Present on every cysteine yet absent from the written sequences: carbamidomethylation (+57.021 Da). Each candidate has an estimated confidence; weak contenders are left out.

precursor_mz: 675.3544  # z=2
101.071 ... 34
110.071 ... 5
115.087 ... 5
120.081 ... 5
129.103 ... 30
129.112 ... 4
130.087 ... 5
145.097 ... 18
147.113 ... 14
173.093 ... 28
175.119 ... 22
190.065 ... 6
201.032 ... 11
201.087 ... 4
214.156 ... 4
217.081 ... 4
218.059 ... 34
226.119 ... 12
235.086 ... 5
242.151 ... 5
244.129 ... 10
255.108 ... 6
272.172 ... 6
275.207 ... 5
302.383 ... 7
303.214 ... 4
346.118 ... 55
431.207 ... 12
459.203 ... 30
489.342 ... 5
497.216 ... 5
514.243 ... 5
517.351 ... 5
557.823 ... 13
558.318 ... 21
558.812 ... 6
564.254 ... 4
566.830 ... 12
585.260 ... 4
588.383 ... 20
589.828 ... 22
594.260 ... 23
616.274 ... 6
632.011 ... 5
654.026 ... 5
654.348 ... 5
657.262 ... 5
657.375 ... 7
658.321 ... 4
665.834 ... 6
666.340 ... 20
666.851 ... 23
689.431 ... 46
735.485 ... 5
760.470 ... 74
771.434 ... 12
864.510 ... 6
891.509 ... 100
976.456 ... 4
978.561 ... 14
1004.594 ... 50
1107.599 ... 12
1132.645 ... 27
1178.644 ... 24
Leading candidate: GCQLMATATLKR
Confidence: almost certain
Modified residues: only the fixed ones
Chemical formula: C55H100N18O17S2
Calculated mass: 1348.6955 Da
Precursor error: -0.9 ppm
Matched intensity: 64%
Bonds covered: 9 of 11
Protein: Serine/threonine-protein kinase MRCK beta (CDC42BPB, Q9Y5S2)
Measured neutral mass: 1348.694 Da
Order not shown by the fragments: G1-C2, T9-L10
Annotation:
  891.51 y8
  760.47 y7
  346.12 b3
  1004.59 y9
  689.43 y6
  101.07 immonium Q
  218.06 b2
  459.20 b4
  173.09 internal AT
  1132.65 y10
  175.12 y1
  558.32 y10-NH3(2+)
  588.38 y5
  145.10 internal AT-CO
  557.82 y10-H2O(2+)
  431.21 a4
  566.83 y10(2+)
  226.12 internal ATA-H2O
  244.13 internal ATA
  190.07 a2
  517.35 y4
  242.15 internal QL
  303.21 y2
  214.16 internal QL-CO

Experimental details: The specimen is from Homo sapiens. Enzyme: trypsin. The spectra were recorded with HCD fragmentation.